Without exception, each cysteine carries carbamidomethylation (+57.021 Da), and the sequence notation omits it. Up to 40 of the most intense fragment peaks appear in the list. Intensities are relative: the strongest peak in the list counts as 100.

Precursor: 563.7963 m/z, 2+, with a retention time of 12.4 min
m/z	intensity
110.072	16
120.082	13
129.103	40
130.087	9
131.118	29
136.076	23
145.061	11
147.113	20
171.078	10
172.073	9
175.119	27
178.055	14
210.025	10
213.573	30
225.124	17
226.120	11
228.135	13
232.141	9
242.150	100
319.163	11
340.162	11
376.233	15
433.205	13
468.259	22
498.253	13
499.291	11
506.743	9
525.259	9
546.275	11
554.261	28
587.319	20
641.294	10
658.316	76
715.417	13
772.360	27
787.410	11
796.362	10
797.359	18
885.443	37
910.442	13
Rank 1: IQINPQNKGD (confidence 99%)
PTMs: none
Formula: C47H79N15O17
Intensity explained: 42%
Backbone bonds with an ion: 5 of 9
From protein: Dolichyl-diphosphooligosaccharide--protein glycosyltransferase subunit DAD1 (dad1, A7E2L0)
Residues: 75-84
Precursor neutral mass: 1125.578 Da
Residues whose order the peaks leave open: I1-Q2, P5-Q6, K8-D10
Peak identities: 225.12 b2-17 | 242.15 b2 | 319.16 y3 | 340.16 internal NPQ | 433.21 y4 | 468.26 internal PQNK | 498.25 y9-18^2 | 641.29 y6-17 | 658.32 y6 | 772.36 y7 | 885.44 y8

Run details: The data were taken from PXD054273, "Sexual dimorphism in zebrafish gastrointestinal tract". Source organism: Danio rerio. Sample details: material: gastrointestinal tract. The digestion used trypsin. Acquisition: HCD on Q Exactive HF.